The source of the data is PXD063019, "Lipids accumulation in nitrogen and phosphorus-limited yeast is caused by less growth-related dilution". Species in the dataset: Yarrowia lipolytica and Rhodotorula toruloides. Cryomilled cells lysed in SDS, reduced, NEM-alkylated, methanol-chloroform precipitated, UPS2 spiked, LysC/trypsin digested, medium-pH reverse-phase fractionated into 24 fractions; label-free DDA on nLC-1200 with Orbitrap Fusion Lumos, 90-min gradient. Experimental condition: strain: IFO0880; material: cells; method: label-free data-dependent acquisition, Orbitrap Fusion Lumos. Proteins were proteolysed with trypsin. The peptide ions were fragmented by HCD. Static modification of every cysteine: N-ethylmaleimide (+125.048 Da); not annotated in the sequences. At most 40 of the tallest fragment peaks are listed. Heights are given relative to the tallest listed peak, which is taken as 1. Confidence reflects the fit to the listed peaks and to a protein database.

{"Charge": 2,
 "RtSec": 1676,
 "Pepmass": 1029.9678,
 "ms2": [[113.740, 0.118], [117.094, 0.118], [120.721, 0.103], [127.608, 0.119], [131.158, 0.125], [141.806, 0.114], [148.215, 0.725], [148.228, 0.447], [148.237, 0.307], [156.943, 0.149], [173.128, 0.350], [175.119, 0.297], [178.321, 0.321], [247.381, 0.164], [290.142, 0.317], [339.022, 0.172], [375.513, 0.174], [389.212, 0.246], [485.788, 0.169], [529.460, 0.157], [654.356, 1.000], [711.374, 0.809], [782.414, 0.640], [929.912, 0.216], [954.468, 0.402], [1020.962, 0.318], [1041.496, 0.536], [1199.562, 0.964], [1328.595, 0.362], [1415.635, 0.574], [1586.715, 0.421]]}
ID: TVSANGNSEGTSGDAGPPAVDR
Chance of being right: 99%
Formula: C81H131N27O36 | Bonds covered: 13 of 21 | Source protein: Fe2OG dioxygenase domain-containing protein (AAT19DRAFT_10482, A0A2S9ZYV7) | Precursor neutral mass: 2057.921 Da
Explained peaks:
y1	175.119
y2	290.142
y3	389.212
y6	654.356
y7	711.374
y8	782.414
y10	954.468
y11	1041.496
y13	1199.562
y14	1328.595
y15	1415.635
y17	1586.715
y20^2	929.912
a2	173.128
precursor-H2O^2	1020.962